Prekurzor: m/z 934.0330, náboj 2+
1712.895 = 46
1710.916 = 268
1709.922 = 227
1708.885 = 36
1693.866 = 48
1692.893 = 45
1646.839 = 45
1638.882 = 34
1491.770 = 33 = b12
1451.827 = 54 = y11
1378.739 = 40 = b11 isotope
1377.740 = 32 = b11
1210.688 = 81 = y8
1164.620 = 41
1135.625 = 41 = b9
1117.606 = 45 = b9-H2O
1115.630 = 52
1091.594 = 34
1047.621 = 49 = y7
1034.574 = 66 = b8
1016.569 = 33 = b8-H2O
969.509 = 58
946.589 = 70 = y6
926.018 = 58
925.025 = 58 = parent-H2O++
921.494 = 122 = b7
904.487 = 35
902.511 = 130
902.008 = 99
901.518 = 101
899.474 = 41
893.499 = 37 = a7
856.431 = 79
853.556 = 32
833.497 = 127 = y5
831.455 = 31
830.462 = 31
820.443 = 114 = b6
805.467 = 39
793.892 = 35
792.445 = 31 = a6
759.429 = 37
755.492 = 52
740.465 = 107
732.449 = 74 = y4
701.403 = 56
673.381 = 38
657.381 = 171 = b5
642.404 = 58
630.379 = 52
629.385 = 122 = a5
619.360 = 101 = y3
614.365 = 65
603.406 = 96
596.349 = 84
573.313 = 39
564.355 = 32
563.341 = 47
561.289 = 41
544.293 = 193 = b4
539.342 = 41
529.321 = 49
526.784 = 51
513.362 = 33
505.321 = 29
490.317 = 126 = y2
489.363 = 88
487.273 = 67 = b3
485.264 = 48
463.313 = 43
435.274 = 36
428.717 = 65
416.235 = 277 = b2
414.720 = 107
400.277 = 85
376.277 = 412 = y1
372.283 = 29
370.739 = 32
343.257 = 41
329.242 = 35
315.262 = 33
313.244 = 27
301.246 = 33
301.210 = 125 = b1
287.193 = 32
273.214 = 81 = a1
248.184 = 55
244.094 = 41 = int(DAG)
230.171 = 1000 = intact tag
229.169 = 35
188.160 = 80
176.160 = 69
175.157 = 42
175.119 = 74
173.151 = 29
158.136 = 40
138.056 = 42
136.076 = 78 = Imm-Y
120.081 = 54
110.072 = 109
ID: [TMT6plex]-ADAGIYTITLENK[TMT6plex] (99%)
Elemental formula: C78[13C]8H141N17[15N]2O26 | Calculated monoisotopic mass: 1866.0504 Da | Error: +0.5 ppm | Intensity explained: 49% | Bond coverage: 12 of 12 | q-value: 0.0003 | Source protein: Titin (TTN, Q8WZ42) | Protein positions: 15379-15391 | Measured neutral mass: 1866.051 Da | Order not shown by the fragments: none

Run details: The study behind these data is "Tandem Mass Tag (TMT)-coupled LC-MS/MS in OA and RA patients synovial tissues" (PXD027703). This sample is of Homo sapiens origin. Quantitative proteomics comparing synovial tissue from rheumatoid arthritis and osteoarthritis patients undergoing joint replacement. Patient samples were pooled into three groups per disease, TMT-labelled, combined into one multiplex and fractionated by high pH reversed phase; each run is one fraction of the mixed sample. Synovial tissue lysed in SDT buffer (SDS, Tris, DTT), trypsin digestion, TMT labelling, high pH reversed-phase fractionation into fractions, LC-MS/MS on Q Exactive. Experimental condition: run type: fraction series; material: synovial tissue; mixed groups: rheumatoid arthritis pools and osteoarthritis pools; extract: high pH reversed-phase peptide fraction. The proteins were cleaved with trypsin. Mass spectrometer: Q Exactive. Fragmentation method: HCD.